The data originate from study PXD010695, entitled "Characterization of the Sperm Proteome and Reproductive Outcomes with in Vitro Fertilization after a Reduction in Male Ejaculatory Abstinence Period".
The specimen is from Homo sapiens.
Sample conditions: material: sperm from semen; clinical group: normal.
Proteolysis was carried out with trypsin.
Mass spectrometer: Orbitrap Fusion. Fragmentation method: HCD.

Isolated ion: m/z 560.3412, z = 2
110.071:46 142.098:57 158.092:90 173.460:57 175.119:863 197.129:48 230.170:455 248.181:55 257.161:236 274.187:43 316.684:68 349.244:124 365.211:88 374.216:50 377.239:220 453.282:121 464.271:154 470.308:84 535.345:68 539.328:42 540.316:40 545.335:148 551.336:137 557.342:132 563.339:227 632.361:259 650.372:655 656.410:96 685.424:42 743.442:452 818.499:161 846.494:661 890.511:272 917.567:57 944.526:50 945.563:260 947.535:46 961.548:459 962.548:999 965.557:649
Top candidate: [TMT6plex]-FSVSPVVR
Certainty: very high, 99%
Calculated monoisotopic mass: 1118.6651 Da
Precursor mass error: +2.5 ppm
Bonds covered: 6 of 7
Marked peaks:
y1-NH3	158.092
y1	175.119
int(PV)	197.129
tag ion	230.170
y2-NH3	257.161
y2	274.187
a1	349.244
b1	377.239
y4-NH3	453.282
b2	464.271
y4	470.308
a3	535.345
y5-H2O	539.328
y5-NH3	540.316
parent-H2O(2+)	551.336
y5	557.342
b3	563.339
b4-H2O	632.361
b4	650.372
y6	656.410
y7	743.442
a6	818.499
b6	846.494
a7	917.567
b7	945.563